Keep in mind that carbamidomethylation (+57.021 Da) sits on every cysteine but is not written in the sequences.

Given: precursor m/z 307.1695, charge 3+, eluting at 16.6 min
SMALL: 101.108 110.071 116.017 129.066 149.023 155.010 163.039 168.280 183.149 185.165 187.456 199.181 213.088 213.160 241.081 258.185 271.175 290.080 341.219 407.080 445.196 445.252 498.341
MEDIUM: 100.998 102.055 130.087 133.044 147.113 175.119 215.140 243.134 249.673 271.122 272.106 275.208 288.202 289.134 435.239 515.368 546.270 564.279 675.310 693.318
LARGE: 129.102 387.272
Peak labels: {"147.113": "y1 +K", "275.208": "y2 +K", "435.239": "y3 +C", "564.279": "y4 +E", "693.318": "y5 +E", "129.102": "y1-H2O", "130.087": "y1-NH3", "258.185": "y2-NH3", "546.270": "y4-H2O", "675.310": "y5-H2O", "199.181": "a2", "101.108": "immonium K", "102.055": "immonium E", "133.044": "immonium C(cam)"}
Plausible peptides:
* ILEECKK - 98%
Modified residues: only the fixed ones
Chemical formula: C39H70N10O13S
Matched intensity: 54%
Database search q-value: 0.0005
Observed mass: 918.487 Da
Residues the ladder does not order: none

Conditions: Experimental condition: material: cell pellet. Digestion: trypsin. The mass spectrometer was Q Exactive.